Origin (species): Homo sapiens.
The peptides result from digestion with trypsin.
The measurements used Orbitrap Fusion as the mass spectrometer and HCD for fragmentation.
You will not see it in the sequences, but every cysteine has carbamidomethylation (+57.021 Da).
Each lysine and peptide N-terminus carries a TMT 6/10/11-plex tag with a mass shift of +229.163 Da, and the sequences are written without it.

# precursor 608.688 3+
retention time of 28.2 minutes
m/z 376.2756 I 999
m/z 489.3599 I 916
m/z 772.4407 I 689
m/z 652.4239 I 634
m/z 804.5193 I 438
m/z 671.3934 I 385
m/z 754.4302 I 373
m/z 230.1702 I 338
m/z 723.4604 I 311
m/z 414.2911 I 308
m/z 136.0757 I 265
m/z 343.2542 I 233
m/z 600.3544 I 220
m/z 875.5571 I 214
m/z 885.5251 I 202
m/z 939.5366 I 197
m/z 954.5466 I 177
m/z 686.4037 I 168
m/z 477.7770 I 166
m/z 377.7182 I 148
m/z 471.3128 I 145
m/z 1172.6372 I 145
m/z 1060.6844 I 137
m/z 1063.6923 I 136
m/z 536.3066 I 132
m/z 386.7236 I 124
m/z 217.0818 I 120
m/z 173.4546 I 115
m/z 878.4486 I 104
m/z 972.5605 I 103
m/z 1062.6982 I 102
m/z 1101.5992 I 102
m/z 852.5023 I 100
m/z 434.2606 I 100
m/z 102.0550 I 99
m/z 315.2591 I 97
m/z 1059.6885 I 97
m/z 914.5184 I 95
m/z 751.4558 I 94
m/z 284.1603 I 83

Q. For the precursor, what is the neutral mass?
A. That works out to 1823.042 Da: (m/z − 1.00728) × 3.

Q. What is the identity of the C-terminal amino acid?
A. K (lysine).

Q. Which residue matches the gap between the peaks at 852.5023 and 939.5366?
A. The distance between the peaks is 87.0343, which fits the residue mass of serine (S), 87.0320.

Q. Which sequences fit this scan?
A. QLEATISEAYIK
Confidence: very likely, 95%
Next best: none

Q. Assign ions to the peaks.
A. imm E 102.0550; imm Y 136.0757; internal-SE 217.0818; intact tag 230.1702; y1 376.2756; b2 471.3128; y2 489.3599; b3 600.3544; y3 652.4239; b4 671.3934; y4 723.4604; b5-18 754.4302; b5 772.4407; y5 852.5023; b6 885.5251; y6 939.5366; b7-18 954.5466; b7 972.5605; b8 1101.5992; b9 1172.6372

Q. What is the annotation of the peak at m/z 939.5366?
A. m/z 939.5366: y6, the last 6 residues (SEAYIK), charge 1+.

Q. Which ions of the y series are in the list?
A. y1, y2, y3, y4, y5 and y6.

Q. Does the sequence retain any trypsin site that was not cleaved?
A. Zero.

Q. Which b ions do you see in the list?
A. b2, b3, b4, b5, b6, b7, b8 and b9.